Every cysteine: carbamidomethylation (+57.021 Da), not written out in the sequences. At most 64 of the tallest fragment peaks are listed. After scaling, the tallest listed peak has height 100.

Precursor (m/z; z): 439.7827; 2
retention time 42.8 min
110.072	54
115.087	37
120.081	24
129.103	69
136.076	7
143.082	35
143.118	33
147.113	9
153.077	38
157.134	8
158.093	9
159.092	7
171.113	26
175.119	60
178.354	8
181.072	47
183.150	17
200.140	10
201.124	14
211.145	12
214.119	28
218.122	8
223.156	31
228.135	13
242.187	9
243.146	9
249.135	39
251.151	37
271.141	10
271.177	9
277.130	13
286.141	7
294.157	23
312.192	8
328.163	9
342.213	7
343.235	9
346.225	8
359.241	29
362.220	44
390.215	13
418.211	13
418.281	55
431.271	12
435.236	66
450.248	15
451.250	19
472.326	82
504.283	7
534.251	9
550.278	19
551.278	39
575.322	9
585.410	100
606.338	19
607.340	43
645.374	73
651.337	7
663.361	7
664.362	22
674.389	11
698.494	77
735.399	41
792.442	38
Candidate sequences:
1. (+43.01)-HLLLAIR: strong, 90%
Mods: carbamylation on the N-terminus
Molecular formula: C40H71N13O9
Share of listed intensity explained: 33%
Bond coverage: 5 of 6
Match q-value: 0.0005
Observed mass: 877.551 Da
Explained peaks:
  585.410 y_5+
  472.326 y_4+
  698.494 y_6+
  175.119 y_1+
  110.072 Imm-H
  181.072 b_1+
  153.077 a_1+
  359.241 y_3+
  294.157 b_2+
  431.271 parent-NH3++
  158.093 y_1-NH3+
  271.177 y_2-NH3+
  342.213 y_3-NH3+

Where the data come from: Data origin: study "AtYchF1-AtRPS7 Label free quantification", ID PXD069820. The material is from Arabidopsis thaliana. The sample: material: whole seedlings; time: 11 days old. Peptides were generated by digestion with trypsin. Spectra from Orbitrap Fusion Lumos, fragmentation method HCD.